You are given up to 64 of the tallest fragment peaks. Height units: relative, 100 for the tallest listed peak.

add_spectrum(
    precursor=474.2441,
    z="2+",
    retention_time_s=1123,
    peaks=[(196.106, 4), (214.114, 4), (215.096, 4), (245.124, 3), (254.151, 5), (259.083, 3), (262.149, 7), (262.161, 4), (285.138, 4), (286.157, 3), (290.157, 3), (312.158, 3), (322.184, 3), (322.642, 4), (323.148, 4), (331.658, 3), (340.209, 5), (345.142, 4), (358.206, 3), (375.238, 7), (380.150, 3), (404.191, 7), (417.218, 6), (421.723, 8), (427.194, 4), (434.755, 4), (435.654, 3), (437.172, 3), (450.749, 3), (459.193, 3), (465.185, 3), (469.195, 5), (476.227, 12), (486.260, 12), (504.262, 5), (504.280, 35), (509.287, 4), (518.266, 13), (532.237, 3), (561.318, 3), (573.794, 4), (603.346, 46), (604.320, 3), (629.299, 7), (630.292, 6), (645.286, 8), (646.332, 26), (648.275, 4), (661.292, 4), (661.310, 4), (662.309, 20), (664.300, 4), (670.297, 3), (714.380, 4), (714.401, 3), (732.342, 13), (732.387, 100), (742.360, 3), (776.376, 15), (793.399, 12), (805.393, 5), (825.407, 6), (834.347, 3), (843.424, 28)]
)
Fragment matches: 262.15 = y(2) +SR, 375.24 = y(3) +L, 504.28 = y(4) +E, 603.35 = y(5) +V, 732.39 = y(6) +E, 345.14 = b(3) +SQE, 245.12 = y(2)-NH3, 358.21 = y(3)-NH3, 486.26 = y(4)-H2O, 714.38 = y(6)-H2O, 843.42 = y(7)-NH3, 421.72 = y(7)-H2O^2
Assignment: SQEVELSR
Probability correct: 99%
Formula: C38H66N12O16
Mass error: +1.8 ppm
Intensity explained: 46%
Backbone bonds with an ion: 5 of 7
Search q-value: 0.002
Protein: TonB accessory protein exbB (exbB, A0A0H3CAE9)
Residues: 160-167
Taxon: Caulobacter vibrioides
Observed mass: 946.474 Da
Termini: one end was not made by the enzyme
Residues the ladder does not order: S1-Q2, S7-R8

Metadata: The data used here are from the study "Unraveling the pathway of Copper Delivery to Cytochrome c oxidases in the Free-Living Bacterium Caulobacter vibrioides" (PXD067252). Source species: Caulobacter vibrioides NA1000. The proteins underwent trypsin digestion. Measured on timsTOF Pro.